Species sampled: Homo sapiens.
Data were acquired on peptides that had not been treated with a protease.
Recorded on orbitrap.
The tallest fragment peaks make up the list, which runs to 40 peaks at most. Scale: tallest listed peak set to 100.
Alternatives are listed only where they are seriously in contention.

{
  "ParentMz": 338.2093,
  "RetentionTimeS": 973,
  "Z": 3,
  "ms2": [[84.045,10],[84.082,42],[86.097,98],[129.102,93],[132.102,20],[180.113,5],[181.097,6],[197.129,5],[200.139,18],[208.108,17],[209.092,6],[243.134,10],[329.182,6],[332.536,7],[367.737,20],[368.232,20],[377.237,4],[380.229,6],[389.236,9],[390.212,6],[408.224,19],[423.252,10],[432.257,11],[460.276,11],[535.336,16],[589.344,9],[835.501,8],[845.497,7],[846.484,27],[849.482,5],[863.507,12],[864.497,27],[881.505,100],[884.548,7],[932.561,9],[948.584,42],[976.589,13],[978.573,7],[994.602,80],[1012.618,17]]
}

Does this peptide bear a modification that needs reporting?
The answer is no.

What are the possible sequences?
1. QPKAKAKEL	0.99

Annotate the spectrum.
  132.102 y1
  389.236 y3
  460.276 y4
  884.548 y8
  881.505 b8
  243.134 y2-H2O
  208.108 b2-H2O
  209.092 b2-NH3
  408.224 b4-NH3
  535.336 b5-H2O
  367.737 b7-H2O 2+
  368.232 b7-NH3 2+
  863.507 b8-H2O
  864.497 b8-NH3
  432.257 b8-H2O 2+
  332.536 p-NH3 3+
  200.139 KA internal
  329.182 AKE internal
  84.045 immonium E-H2O
  84.082 immonium K-NH3
  86.097 immonium L/I

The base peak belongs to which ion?
Assignment for m/z 881.505: b8, i.e. the first 8 residues (QPKAKAKE), charge 1+.

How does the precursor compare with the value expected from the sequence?
Calculated m/z: 338.2098; error: -1.6 ppm.